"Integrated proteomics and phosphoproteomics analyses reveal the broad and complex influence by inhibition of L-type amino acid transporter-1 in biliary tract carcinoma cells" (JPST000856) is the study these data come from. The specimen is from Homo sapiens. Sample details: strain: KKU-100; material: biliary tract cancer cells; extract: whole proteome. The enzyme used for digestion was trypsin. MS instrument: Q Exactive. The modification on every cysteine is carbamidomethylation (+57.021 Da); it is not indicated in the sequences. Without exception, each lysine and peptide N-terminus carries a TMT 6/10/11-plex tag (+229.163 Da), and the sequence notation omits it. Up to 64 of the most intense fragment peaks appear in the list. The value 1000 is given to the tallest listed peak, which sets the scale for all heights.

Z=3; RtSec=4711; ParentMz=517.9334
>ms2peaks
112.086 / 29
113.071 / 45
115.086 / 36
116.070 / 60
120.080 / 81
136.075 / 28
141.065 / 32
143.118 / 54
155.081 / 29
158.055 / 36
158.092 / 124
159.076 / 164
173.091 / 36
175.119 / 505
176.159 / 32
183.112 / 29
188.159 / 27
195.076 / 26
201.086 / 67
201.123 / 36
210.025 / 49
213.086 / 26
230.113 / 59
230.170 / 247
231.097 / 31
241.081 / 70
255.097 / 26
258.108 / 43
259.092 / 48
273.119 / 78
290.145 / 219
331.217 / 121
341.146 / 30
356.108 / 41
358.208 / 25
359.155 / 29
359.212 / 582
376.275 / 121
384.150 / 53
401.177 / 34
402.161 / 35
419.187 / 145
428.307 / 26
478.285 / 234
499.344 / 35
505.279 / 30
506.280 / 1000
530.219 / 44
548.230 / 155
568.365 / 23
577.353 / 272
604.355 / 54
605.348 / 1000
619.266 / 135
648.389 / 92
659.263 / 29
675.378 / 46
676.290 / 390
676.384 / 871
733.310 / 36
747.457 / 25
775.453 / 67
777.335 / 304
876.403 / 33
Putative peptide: EFVAVTGAEEDR (confident, 99%)
Formula: C64[13C]4H107N16[15N]O24; Explained intensity: 88%; Bond coverage: 11 of 11; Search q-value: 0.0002; Protein's organism: Homo sapiens; Residues whose order the peaks leave open: none
Fragment matches: 175.12 (y1), 290.15 (y2), 419.19 (y3), 548.23 (y4), 619.27 (y5), 676.29 (y6), 777.34 (y7), 876.40 (y8), 359.21 (b1), 506.28 (b2), 605.35 (b3), 676.38 (b4), 775.45 (b5), 158.09 (y1-17), 273.12 (y2-17), 401.18 (y3-18), 402.16 (y3-17), 530.22 (y4-18), 659.26 (y6-17), 331.22 (a1), 478.29 (a2), 577.35 (a3), 648.39 (a4), 747.46 (a5), 141.07 (TG-18 internal), 159.08 (TG internal), 173.09 (AE-28 internal), 183.11 (VT-18 internal), 201.09 (AE internal), 201.12 (VT internal), 230.11 (TGA internal), 231.10 (EE-28 internal), 241.08 (EE-18 internal), 258.11 (GAE internal), 259.09 (EE internal), 359.16 (TGAE internal), 112.09 (R-17 immonium), 120.08 (F immonium), 230.17 (intact tag)